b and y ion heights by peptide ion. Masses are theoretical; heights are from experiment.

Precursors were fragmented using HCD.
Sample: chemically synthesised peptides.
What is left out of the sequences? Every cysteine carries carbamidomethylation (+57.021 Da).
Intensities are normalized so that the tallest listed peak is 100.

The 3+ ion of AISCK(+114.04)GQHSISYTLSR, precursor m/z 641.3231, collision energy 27
175.119   2 [y1+], 185.128   11 [b2+], 262.151   1 [y2+], 272.160   2 [b3+], 476.283   2 [y4+]
532.280   4 [y9++], 542.254   2 [b9++], 598.796   1 [b10++], 624.820   7 [y11++], 639.346   3 [y5+]
726.378   13 [y6+], 745.889   10 [y12++], 825.904   10 [y13++], 839.462   5 [y7+], 869.420   100 [y14++]
925.963   1 [y15++], 926.494   8 [y8+], 1063.553   2 [y9+], 1248.633   2 [y11+]

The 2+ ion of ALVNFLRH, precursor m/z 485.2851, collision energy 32
156.077   18 [y1+], 185.128   52 [b2+], 284.197   6 [b3+], 286.669   2 [y4++], 312.178   7 [y2+]
343.690   11 [y5++], 393.224   17 [y6++], 398.240   2 [b4+], 425.262   19 [y3+], 449.767   6 [y7++]
545.308   1 [b5+], 572.330   31 [y4+], 686.373   100 [y5+], 785.442   71 [y6+], 814.493   6 [b7+]
898.526   2 [y7+]

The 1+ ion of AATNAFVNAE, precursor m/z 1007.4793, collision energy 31
143.081   10 [b2+], 358.172   50 [b4+], 429.209   100 [b5+], 576.278   52 [b6+], 675.346   29 [b7+]
860.426   21 [b9+]

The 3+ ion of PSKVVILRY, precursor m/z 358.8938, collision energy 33
157.097   6 [b3++], 182.081   2 [y1+], 185.092   6 [b2+], 206.631   2 [b4++], 256.166   7 [b5++]
313.187   21 [b3+], 338.182   15 [y2+], 369.250   4 [b7++], 412.255   27 [b4+], 451.266   100 [y3+]
511.324   8 [b5+], 564.350   84 [y4+], 663.419   32 [y5+], 762.487   25 [y6+]

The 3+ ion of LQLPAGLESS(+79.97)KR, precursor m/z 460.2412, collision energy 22
175.119   2 [y1+], 242.150   52 [b2+], 303.214   3 [y2+], 355.234   10 [b3+], 428.700   2 [y7++]
512.745   69 [y9++], 557.244   1 [y4+], 569.287   100 [y10++], 580.345   3 [b6+], 633.316   6 [y11++]
686.287   2 [y5+], 856.392   2 [y7+], 927.430   2 [y8+], 1024.482   2 [y9+]

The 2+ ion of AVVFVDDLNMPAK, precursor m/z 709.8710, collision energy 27
147.113   4 [y1+], 171.113   61 [b2+], 218.150   2 [y2+], 270.181   63 [b3+], 315.203   42 [y3+]
417.250   33 [b4+], 446.243   11 [y4+], 501.750   2 [y9++], 516.318   9 [b5+], 560.286   12 [y5+]
575.284   9 [y10++], 624.818   11 [y11++], 631.345   2 [b6+], 673.370   12 [y6+], 746.372   2 [b7+]
788.397   20 [y7+], 859.456   2 [b8+], 903.424   100 [y8+], 973.499   3 [b9+], 1002.492   96 [y9+]
1104.539   5 [b10+], 1149.561   100 [y10+], 1248.629   31 [y11+]

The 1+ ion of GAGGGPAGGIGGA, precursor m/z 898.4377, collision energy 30
300.130   20 [b5+], 397.183   44 [b6+], 431.225   27 [y6+], 468.220   49 [b7+], 525.242   30 [b8+]
582.263   45 [b9+], 599.315   100 [y8+], 656.336   32 [y9+], 695.347   78 [b10+], 752.369   19 [b11+]
770.379   23 [y11+], 809.390   19 [b12+]

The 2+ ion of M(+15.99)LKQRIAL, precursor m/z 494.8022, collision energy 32
132.102   9 [y1+], 203.139   9 [y2+], 261.127   8 [b2+], 337.194   29 [b5++], 364.742   25 [y6++]
393.736   15 [b6++], 421.285   12 [y7++], 429.255   26 [b7++], 472.324   18 [y4+], 600.383   88 [y5+]
673.381   3 [b5+], 728.478   100 [y6+], 841.562   16 [y7+]

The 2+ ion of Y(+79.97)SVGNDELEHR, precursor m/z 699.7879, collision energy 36
175.119   31 [y1+], 312.178   49 [y2+], 331.069   22 [b2+], 399.691   3 [y6++], 430.137   2 [b3+]
441.220   24 [y3+], 456.712   4 [y7++], 485.223   17 [y8++], 487.159   1 [b4+], 534.757   7 [y9++]
554.305   25 [y4+], 578.273   3 [y10++], 683.347   31 [y5+], 798.374   25 [y6+], 912.417   20 [y7+]
969.438   100 [y8+], 1068.507   13 [y9+], 1155.539   3 [y10+]

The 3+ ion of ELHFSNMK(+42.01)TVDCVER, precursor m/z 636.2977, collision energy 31
175.119   18 [y1+], 243.134   11 [b2+], 304.162   7 [y2+], 380.193   21 [b3+], 389.182   2 [y6++]
403.230   5 [y3+], 527.261   8 [b4+], 563.261   35 [y4+], 565.769   5 [b9++], 614.293   6 [b5+]
678.288   77 [y5+], 728.336   13 [b6+], 777.356   54 [y6+], 859.377   27 [b7+], 878.404   100 [y7+]
1029.482   7 [b8+], 1048.509   11 [y8+]

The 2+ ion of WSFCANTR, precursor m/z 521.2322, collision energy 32
175.119   9 [y1+], 274.119   16 [b2+], 276.167   8 [y2+], 311.142   7 [y5++], 384.677   7 [y6++]
390.210   16 [y3+], 421.187   2 [b3+], 461.247   47 [y4+], 621.277   76 [y5+], 768.346   99 [y6+]
855.378   100 [y7+]

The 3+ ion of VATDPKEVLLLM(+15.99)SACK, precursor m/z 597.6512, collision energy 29
147.113   13 [y1+], 171.113   42 [b2+], 272.160   5 [b3+], 306.628   5 [y5++], 307.143   24 [y2+]
363.170   26 [y6++], 371.193   3 [b7++], 378.181   12 [y3+], 387.187   9 [b4+], 419.712   12 [y7++]
420.727   5 [b8++], 465.213   51 [y4+], 476.254   4 [y8++], 477.269   10 [b9++], 533.811   5 [b10++]
590.353   3 [b11++], 612.248   98 [y5+], 654.357   4 [y11++], 663.871   1 [b12++], 702.883   79 [y12++]
725.332   100 [y6+], 741.378   22 [b7+], 760.397   5 [y13++], 810.920   36 [y14++], 838.416   58 [y7+]
840.446   60 [b8+], 846.439   33 [y15++], 951.500   14 [y8+], 953.530   73 [b9+], 1050.569   6 [y9+]
1066.614   30 [b10+], 1179.611   8 [y10+]

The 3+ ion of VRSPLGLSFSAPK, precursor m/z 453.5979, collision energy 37
147.113   13 [y1+], 172.108   3 [b3++], 220.634   4 [b4++], 244.166   100 [y2+], 256.177   12 [b2+]
305.687   4 [b6++], 315.203   17 [y3+], 343.209   33 [b3+], 402.235   28 [y4+], 440.262   3 [b4+]
549.303   17 [y5+], 553.346   13 [b5+], 610.367   91 [b6+], 636.335   41 [y6+], 723.451   9 [b7+]
749.419   2 [y7+], 806.441   7 [y8+], 810.483   3 [b8+]

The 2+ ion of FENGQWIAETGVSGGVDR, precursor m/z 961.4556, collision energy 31
175.119   19 [y1+], 277.118   14 [b2+], 290.146   3 [y2+], 389.214   1 [y3+], 391.161   6 [b3+]
446.236   3 [y4+], 448.183   8 [b4+], 503.257   8 [y5+], 576.241   7 [b5+], 590.289   20 [y6+]
689.358   5 [y7+], 746.379   21 [y8+], 762.321   7 [b6+], 847.427   35 [y9+], 875.405   5 [b7+]
946.442   1 [b8+], 976.469   32 [y10+], 1047.506   100 [y11+], 1160.591   53 [y12+], 1346.670   45 [y13+]
1474.729   4 [y14+], 1531.750   6 [y15+], 1645.793   3 [y16+]